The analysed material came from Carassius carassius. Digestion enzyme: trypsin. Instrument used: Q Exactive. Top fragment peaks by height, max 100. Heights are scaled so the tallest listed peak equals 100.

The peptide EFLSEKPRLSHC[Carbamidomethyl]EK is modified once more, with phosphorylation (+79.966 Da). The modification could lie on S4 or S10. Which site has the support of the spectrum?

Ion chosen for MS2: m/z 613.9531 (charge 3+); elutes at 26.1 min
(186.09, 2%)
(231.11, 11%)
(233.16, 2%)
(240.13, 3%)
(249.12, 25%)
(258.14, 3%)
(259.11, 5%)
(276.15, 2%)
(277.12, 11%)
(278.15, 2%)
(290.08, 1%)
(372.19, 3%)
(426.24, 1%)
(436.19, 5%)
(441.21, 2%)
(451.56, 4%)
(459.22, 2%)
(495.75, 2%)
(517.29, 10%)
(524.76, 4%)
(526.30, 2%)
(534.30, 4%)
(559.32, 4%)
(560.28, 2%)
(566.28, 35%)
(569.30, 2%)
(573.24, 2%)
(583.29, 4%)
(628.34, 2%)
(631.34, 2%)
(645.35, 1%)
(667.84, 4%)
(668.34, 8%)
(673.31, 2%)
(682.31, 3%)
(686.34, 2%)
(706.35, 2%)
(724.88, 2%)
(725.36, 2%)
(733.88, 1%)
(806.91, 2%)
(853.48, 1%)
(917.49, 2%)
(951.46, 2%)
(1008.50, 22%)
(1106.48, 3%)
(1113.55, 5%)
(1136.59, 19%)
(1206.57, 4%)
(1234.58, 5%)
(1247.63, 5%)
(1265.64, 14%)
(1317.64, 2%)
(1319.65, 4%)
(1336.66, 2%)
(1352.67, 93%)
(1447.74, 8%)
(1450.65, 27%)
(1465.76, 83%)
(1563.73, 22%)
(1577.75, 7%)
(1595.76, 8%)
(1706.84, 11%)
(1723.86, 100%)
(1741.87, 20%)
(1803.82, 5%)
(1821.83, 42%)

For y10²⁺ at 682.31, y8 at 1106.48 and y9 at 1234.58, S10 gives a match and placement on S4 gives none. The site is S10, and the peptide is written EFLSEKPRLS[Phospho]HC[Carbamidomethyl]EK.

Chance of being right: 99%
Labelled peaks: y11-H3PO4 = 1352.67; y12-H3PO4 = 1465.76; y11 = 1450.65; a2 = 249.12; y12 = 1563.73; y8-H3PO4 = 1008.50; y9-H3PO4 = 1136.59; y10-H3PO4 = 1265.64; b2 = 277.12; b13-H3PO4 = 1595.76; y9 = 1234.58; b2-H2O = 259.11; y3 = 436.19; y8 = 1106.48; y10²⁺ = 682.31; b3-H2O = 372.19; y2-H2O = 258.14; y13-H3PO4²⁺ = 806.91; y4 = 573.24; y10-H2O²⁺ = 673.31; b4-H2O = 459.22; y2 = 276.15; C[Carbamidomethyl]E internal = 290.08